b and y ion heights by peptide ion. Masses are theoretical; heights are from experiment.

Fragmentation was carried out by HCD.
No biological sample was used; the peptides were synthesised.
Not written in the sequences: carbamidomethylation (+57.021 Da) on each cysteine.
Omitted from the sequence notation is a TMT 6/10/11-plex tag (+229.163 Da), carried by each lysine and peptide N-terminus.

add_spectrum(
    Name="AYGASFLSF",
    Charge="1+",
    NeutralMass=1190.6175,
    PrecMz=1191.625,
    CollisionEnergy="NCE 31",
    mz=np.array([253.118, 301.207, 464.271, 521.292, 592.329, 679.361, 826.430, 891.425, 939.514, 1026.546]),
    abundance=np.array([2, 48, 44, 47, 70, 100, 93, 2, 67, 29]),
    label=["y2", "b1", "b2", "b3", "b4", "b5", "b6", "y8", "b7", "b8"]
)

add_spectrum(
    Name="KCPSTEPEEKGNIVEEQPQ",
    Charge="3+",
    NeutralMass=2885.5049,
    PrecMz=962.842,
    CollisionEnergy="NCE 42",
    mz=np.array([147.076, 244.129, 294.218, 374.233, 466.275, 516.799, 581.321, 587.428, 629.847, 694.368, 747.459, 758.890, 931.544, 937.518, 966.029, 1023.051, 1032.591, 1079.593, 1129.127, 1161.634, 1193.648, 1387.729]),
    abundance=np.array([48, 100, 2, 6, 7, 6, 14, 19, 2, 3, 8, 2, 2, 3, 2, 12, 3, 3, 2, 8, 2, 1]),
    label=["y1", "y2", "b1^2", "b2^2", "b4^2", "b5^2", "b6^2", "b1", "b7^2", "b8^2", "b2", "b9^2", "b4", "b10^2", "b11^2", "b12^2", "b5", "b13^2", "b14^2", "b6", "b15^2", "b8"]
)

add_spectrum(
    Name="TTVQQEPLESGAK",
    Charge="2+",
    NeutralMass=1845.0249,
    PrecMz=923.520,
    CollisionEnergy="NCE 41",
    mz=np.array([331.218, 376.276, 432.266, 447.313, 504.334, 531.334, 591.366, 659.393, 720.409, 758.414, 787.451, 833.493, 916.494, 930.546, 1013.547, 1059.588, 1126.631, 1187.647, 1255.673, 1315.706, 1342.705, 1414.774, 1515.822]),
    abundance=np.array([60, 56, 100, 21, 42, 64, 63, 68, 25, 1, 43, 8, 35, 68, 5, 8, 3, 4, 3, 2, 1, 1, 1]),
    label=["b1", "y1", "b2", "y2", "y3", "b3", "y4", "b4", "y5", "y12^2", "b5", "y6", "b6", "y7", "b7", "y8", "b8", "y9", "b9", "y10", "b10", "y11", "y12"]
)